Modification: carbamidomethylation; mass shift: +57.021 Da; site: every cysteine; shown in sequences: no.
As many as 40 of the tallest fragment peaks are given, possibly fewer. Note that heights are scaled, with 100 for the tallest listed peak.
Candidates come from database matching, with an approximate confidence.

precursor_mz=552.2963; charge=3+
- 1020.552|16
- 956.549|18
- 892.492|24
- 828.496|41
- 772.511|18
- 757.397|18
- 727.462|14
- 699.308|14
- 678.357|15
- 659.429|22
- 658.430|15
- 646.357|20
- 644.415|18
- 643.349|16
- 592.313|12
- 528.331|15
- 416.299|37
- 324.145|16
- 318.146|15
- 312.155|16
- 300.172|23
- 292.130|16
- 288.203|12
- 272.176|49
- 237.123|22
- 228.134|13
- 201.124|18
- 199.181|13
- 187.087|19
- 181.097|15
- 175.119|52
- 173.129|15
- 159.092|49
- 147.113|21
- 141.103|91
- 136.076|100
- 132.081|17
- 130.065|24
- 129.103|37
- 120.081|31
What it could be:
1. IWATYQTM(ox)LDKIR [99%]
Modifications: oxidation on M8
Chemical formula: C75H119N19O21S
Precursor mass error: +7.4 ppm
Bonds covered: 8 of 12
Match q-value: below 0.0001
Protein: Collagen alpha-1(XVIII) chain (Col18a1, P39061)
Position in protein: 1465-1477
Precursor neutral mass: 1653.867 Da
Marked peaks:
mz,ion
136.076,Y immonium
159.092,W immonium
175.119,y1
272.176,a2
288.203,y2
292.130,internal YQ
300.172,b2
416.299,y3
592.313,y9++
644.415,y5
646.357,y11-CH4SO++
678.357,y11++
828.496,y7-CH4SO
892.492,y7
956.549,y8-CH4SO
1020.552,y8

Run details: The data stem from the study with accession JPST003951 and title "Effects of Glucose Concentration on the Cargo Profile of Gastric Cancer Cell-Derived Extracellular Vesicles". The analysed material came from Mus musculus. Experimental condition: strain: GAN-KP gastric cancer cells; material: extracellular vesicles from conditioned medium. The enzyme used for digestion was trypsin. The data come from Q Exactive.